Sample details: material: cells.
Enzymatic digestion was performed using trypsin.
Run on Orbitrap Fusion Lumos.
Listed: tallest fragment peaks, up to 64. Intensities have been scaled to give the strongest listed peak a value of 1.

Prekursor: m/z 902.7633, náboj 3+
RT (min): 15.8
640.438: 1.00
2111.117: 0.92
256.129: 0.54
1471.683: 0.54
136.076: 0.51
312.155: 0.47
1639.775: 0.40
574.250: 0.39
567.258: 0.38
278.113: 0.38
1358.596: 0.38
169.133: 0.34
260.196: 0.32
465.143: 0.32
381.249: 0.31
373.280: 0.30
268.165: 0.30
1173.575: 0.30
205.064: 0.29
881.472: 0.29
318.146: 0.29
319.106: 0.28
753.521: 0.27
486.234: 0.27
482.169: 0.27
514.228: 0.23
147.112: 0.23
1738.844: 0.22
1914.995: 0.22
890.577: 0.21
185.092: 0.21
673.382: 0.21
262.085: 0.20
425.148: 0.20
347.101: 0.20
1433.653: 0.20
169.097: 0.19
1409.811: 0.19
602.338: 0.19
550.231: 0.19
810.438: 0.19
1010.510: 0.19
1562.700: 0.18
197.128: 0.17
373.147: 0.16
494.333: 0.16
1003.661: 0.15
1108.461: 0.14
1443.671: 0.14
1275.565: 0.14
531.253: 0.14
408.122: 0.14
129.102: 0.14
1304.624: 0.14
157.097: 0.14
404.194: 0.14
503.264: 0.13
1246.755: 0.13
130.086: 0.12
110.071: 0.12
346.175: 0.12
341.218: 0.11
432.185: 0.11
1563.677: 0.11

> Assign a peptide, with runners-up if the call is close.
SPAINLMGFNVEEMYEAHAWIQR (0.99)

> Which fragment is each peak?
602.338: y4, 673.382: y5, 810.438: y6, 881.472: y7, 1010.510: y8, 1173.575: y9, 1304.624: y10, 1433.653: y11, 1562.700: y12, 185.092: b2, 256.129: b3, 157.097: a2, 341.218: INL internal, 110.071: immonium H, 136.076: immonium Y

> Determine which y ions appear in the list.
y4, y5, y6, y7, y8, y9, y10, y11 and y12.

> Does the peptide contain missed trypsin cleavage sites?
No site was missed.

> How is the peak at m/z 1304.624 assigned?
m/z 1304.624: y10, the last 10 residues (MYEAHAWIQR), charge 1+.

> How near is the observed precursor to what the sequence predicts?
Error -1.8 ppm vs. calculated m/z 902.7650.